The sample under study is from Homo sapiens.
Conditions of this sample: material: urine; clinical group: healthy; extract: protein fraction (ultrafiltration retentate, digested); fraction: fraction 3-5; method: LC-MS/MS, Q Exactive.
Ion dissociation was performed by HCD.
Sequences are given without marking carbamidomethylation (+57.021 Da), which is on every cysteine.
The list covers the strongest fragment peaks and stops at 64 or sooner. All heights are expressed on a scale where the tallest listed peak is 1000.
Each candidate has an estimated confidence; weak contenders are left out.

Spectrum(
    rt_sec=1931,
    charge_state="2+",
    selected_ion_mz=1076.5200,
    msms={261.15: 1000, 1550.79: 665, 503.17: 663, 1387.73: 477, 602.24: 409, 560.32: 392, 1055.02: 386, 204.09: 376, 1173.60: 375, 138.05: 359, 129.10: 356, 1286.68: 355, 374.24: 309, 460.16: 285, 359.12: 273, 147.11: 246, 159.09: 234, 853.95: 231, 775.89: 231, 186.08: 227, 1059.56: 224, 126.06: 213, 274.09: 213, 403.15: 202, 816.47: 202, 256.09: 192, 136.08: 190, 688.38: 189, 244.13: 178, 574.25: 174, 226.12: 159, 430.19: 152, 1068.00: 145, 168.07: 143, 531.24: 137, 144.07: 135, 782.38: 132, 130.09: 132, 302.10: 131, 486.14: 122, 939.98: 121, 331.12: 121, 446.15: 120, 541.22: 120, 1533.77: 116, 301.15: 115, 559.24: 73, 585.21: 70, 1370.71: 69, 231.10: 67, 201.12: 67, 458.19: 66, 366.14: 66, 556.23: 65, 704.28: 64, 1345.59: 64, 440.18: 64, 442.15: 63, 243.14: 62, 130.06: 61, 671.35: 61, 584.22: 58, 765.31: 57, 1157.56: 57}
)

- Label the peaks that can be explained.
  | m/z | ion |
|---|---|
| 147.11 | y1+ |
| 261.15 | y2+ |
| 374.24 | y3+ |
| 560.32 | y4+ |
| 688.38 | y5+ |
| 816.47 | y6+ |
| 1059.56 | y8+ |
| 1173.60 | y9+ |
| 1286.68 | y10+ |
| 1387.73 | y11+ |
| 1550.79 | y12+ |
| 775.89 | y12++ |
| 853.95 | y14++ |
| 939.98 | y16++ |
| 331.12 | b3+ |
| 446.15 | b4+ |
| 503.17 | b5+ |
| 602.24 | b6+ |
| 765.31 | b7+ |
| 129.10 | y1-H2O+ |
| 130.09 | y1-NH3+ |
| 243.14 | y2-H2O+ |
| 244.13 | y2-NH3+ |
| 671.35 | y5-NH3+ |
| 1370.71 | y11-NH3+ |
| 1533.77 | y12-NH3+ |
| 256.09 | b2-H2O+ |
| 584.22 | b6-H2O+ |
| 574.25 | a6+ |
| 1068.00 | prec-NH3++ |
| 302.10 | int. EGD |
| 359.12 | int. EGDG |
| 136.08 | immonium Y |
| 159.09 | immonium W |

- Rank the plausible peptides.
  {"[Carbamyl]-TEGDGVYTLNNEKQWINK": 0.99}

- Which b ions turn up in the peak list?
  b3, b4, b5, b6 and b7.

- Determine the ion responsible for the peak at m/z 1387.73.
  The identity of the m/z 1387.73 peak is y11+: the last 11 residues (TLNNEKQWINK), charge 1+.

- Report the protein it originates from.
  Haptoglobin (HP, P00738), residues 119 to 136.

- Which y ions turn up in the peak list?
  y1, y2, y3, y4, y5, y6, y8, y9, y10, y11, y12, y14 and y16.